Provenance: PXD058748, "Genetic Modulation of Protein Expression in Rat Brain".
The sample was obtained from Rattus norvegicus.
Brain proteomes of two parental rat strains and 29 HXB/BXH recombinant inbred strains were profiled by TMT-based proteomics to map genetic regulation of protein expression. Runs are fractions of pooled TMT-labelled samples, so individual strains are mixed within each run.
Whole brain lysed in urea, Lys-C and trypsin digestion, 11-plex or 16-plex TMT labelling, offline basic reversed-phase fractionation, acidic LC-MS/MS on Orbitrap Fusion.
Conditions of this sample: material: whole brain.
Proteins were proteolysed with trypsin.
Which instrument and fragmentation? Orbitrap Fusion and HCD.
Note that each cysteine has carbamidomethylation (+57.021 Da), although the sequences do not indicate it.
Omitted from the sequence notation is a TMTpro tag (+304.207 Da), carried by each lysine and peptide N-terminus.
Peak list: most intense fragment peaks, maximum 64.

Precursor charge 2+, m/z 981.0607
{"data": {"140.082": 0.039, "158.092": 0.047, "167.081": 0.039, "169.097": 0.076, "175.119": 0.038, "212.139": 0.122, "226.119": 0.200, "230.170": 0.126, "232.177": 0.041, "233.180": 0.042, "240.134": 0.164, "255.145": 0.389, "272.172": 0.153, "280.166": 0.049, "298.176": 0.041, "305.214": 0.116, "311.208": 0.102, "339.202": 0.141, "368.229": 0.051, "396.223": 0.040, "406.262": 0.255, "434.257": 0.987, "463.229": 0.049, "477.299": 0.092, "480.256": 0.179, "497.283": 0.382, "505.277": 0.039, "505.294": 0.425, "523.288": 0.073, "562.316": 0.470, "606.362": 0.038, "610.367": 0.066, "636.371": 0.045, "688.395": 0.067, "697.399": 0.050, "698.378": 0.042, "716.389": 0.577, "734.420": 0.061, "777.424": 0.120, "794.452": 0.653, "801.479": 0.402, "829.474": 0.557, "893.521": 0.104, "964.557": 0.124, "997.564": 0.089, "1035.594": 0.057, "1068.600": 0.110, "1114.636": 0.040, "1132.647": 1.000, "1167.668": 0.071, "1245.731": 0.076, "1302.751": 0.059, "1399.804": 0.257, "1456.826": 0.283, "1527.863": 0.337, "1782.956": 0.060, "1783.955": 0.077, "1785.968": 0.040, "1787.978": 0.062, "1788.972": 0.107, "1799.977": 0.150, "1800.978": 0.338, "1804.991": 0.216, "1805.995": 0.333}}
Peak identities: [(175.119, "y1"), (272.172, "y2"), (497.283, "y4"), (610.367, "y5"), (697.399, "y6"), (794.452, "y7"), (893.521, "y8"), (964.557, "y9"), (1035.594, "y10"), (1132.647, "y11"), (1245.731, "y12"), (1302.751, "y13"), (1399.804, "y14"), (1456.826, "y15"), (1527.863, "y16"), (434.257, "b1"), (505.294, "b2"), (562.316, "b3"), (716.389, "b5"), (829.474, "b6"), (997.564, "b8"), (1068.600, "b9"), (1167.668, "b10"), (158.092, "y1-NH3"), (255.145, "y2-NH3"), (480.256, "y4-NH3"), (777.424, "y7-NH3"), (1114.636, "y11-H2O"), (698.378, "b5-H2O"), (406.262, "a1"), (477.299, "a2"), (688.395, "a5"), (801.479, "a6"), (169.097, "PA internal"), (226.119, "PQ internal"), (240.134, "PAA internal"), (280.166, "PSL-H2O internal"), (298.176, "PSL internal"), (339.202, "LPQ internal"), (523.288, "PSLPQ internal"), (305.214, "cleaved tag")]
Hits:
1) EAGPGLPAAVPSLPQPR - confident
Modified residues: only the fixed ones
Formula: C82[13C]7H146N22[15N]2O25
Error: +0.1 ppm
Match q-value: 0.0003
Organism: Rattus norvegicus
Order taken from the database: P14-Q15